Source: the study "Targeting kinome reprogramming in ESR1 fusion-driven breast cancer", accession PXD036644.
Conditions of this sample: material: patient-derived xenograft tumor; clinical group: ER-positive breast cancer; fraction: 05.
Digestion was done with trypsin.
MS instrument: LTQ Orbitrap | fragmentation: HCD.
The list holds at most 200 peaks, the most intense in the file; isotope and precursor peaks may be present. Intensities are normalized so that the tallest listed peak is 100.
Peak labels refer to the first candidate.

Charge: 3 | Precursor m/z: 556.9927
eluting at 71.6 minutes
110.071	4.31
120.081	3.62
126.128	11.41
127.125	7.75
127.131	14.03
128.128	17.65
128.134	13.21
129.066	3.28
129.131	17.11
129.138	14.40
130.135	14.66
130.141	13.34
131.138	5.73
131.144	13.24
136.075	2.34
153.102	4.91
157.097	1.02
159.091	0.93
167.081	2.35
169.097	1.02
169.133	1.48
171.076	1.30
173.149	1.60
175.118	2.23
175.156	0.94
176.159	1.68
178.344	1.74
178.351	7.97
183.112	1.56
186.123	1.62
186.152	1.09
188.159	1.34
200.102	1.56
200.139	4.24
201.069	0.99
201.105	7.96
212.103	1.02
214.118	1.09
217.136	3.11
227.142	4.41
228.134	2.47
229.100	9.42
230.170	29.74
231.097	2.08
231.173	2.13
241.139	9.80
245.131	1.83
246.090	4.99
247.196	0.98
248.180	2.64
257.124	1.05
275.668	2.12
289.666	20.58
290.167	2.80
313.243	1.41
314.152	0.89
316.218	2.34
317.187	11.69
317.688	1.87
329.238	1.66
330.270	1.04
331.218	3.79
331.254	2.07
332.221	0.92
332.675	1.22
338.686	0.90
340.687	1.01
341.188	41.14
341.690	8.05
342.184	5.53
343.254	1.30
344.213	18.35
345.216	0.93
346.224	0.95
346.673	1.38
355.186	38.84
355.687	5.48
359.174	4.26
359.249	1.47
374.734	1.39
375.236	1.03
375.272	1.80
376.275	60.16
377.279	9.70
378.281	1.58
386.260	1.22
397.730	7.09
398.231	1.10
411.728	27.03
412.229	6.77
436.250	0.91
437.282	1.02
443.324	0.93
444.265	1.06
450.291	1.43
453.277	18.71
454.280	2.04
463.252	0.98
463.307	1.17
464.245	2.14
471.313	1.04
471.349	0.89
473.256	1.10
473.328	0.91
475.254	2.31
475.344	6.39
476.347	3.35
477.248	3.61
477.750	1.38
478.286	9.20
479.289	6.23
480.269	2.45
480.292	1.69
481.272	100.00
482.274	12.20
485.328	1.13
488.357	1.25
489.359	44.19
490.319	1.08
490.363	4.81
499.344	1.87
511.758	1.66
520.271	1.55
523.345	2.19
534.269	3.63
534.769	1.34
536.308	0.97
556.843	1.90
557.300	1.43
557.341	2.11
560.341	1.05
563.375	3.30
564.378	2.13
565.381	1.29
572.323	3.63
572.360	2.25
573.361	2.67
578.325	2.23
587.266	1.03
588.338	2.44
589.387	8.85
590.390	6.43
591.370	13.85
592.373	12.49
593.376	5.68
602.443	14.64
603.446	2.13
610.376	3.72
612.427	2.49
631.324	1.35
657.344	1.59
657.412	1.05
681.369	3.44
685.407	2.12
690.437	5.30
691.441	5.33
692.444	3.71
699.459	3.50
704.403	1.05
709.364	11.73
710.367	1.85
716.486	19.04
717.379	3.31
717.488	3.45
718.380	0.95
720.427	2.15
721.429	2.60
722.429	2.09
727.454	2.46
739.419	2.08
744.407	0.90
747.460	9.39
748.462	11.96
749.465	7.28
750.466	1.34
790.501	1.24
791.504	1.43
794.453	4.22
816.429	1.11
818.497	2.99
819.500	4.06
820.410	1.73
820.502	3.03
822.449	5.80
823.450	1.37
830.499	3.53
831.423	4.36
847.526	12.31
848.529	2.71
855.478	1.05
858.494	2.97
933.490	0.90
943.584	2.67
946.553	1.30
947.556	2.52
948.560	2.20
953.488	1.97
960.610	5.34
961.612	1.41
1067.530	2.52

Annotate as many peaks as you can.
  376.275 y1 +K[TMT6plex]
  489.359 y2 +L
  602.443 y3 +L
  716.486 y4 +N
  847.526 y5 +M
  960.610 y6 +L
  344.213 b1 +[TMT6plex]-N
  481.272 b2 +H
  241.139 b2(2+)
  578.325 b3 +P
  289.666 b3(2+)
  709.364 b4 +M
  355.186 b4(2+)
  822.449 b5 +L
  411.728 b5(2+)
  953.488 b6 +M
  477.248 b6(2+)
  1067.530 b7 +N
  534.269 b7(2+)
  359.249 y1-NH3
  471.349 y2-H2O
  699.459 y4-NH3
  830.499 y5-NH3
  943.584 y6-NH3
  464.245 b2-NH3
  346.673 b4-NH3(2+)
  316.218 a1
  453.277 a2
  681.369 a4
  794.453 a5
  200.139 internal-NL-CO
  201.105 internal-PM-CO
  217.136 internal-ML-CO
  228.134 internal-NL
  229.100 internal-PM
  245.131 internal-ML
  246.090 internal-MN
  342.184 internal-PML
  359.174 internal-LMN
  587.266 internal-PMLMN
  110.071 Imm-H
  230.170 tag ion
  126.128 reporter
  127.125 reporter
  127.131 reporter
  128.128 reporter
  128.134 reporter
  129.131 reporter
  129.138 reporter
  130.135 reporter
  130.141 reporter
  131.138 reporter
  131.144 reporter
  231.173 tag ion iso1
  290.167 b3(2+) iso1
  345.216 b1 iso1
  355.687 b4(2+) iso1
  377.279 y1 iso1
  378.281 y1 iso2
  412.229 b5(2+) iso1
  454.280 a2 iso1
  477.750 b6(2+) iso1
  482.274 b2 iso1
  490.363 y2 iso1
  534.769 b7(2+) iso1
  603.446 y3 iso1
  710.367 b4 iso1
  717.488 y4 iso1
  823.450 b5 iso1
  848.529 y5 iso1
  961.612 y6 iso1

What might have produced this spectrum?
[TMT6plex]-NHPMLMNLLK[TMT6plex], probability 99%

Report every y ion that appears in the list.
y1, y2, y3, y4, y5 and y6.

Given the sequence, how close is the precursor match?
The error is -3.5 ppm relative to the theoretical m/z of 556.9946.